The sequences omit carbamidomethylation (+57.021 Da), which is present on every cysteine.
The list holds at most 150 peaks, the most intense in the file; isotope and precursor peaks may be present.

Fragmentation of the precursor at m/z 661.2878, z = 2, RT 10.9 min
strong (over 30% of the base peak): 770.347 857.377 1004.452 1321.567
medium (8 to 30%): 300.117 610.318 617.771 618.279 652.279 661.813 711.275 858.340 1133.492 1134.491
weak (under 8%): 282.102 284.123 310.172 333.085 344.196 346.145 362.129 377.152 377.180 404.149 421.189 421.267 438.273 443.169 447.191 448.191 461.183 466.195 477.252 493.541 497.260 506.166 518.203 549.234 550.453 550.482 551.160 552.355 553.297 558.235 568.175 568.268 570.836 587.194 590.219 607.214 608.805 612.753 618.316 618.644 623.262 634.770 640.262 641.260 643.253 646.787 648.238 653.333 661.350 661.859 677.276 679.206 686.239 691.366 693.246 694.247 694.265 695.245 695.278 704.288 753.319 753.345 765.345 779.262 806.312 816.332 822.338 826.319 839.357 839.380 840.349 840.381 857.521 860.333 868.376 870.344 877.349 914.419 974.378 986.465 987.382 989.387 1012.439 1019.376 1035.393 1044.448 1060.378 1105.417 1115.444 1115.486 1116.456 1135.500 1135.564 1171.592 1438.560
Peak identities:
b3-H2O 300.117
y2 310.172
internal CGD 333.085
y3 438.273
b4-H2O 447.191
internal CGDK 461.183
y4 553.297
y5 610.318
y10^2+ 617.771
y10^2+ isotope 618.279
precursor-H2O^2+ 652.279
y6-NH3 753.319
y6 770.347
y7-NH3 840.349
y7 857.377
y8 1004.452
y9-H2O 1115.486
y9-NH3 1116.456
y9 1133.492
y9 isotope 1134.491
y9 2nd isotope 1135.500
precursor 1321.567
Top hit: STEFSCGDKYK (confidence 99%)
Modified residues: only the fixed ones
Chemical formula: C56H84N14O21S
Explained intensity: 58%
Bonds covered: 9 of 10
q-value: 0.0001
Neutral mass: 1320.561 Da
Order not fixed by the main ion series: Y10-K11

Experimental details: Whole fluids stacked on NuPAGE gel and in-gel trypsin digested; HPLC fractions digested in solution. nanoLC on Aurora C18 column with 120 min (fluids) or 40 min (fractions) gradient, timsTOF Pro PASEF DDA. Enzyme used for proteolysis: trypsin. Instrument | timsTOF Pro.